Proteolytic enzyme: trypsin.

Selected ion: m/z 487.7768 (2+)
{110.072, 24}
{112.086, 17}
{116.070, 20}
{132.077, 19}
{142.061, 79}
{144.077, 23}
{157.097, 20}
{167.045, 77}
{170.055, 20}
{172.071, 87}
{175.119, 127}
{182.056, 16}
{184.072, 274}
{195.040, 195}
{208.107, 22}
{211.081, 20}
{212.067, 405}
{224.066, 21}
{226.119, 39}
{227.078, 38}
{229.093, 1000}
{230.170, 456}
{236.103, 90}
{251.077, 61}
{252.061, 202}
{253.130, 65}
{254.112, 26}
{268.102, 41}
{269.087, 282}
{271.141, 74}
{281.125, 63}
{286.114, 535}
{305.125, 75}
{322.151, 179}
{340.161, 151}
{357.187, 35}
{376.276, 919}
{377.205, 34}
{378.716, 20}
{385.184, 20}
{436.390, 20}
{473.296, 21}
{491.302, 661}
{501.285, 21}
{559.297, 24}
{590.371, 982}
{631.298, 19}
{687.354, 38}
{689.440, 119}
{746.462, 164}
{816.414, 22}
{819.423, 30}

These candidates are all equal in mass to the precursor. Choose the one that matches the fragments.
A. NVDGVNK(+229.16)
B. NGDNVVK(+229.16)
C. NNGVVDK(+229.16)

Option C, NNGVVDK(+229.16). Ion types: b and y; matched: 1 for A, 2 for B and 8 for C.

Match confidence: 0.98
Fragment assignments: 229.09 [b2], 590.37 [y3], 376.28 [y1], 491.30 [y2], 286.11 [b3], 230.17 [whole tag], 212.07 [b2-NH3], 269.09 [b3-NH3], 746.46 [y5], 689.44 [y4], 172.07 [int NG], 271.14 [int NGV], 268.10 [b3-H2O], 357.19 [a4], 144.08 [int NG-CO], 473.30 [y2-H2O], 385.18 [b4], 211.08 [b2-H2O], 157.10 [int GV]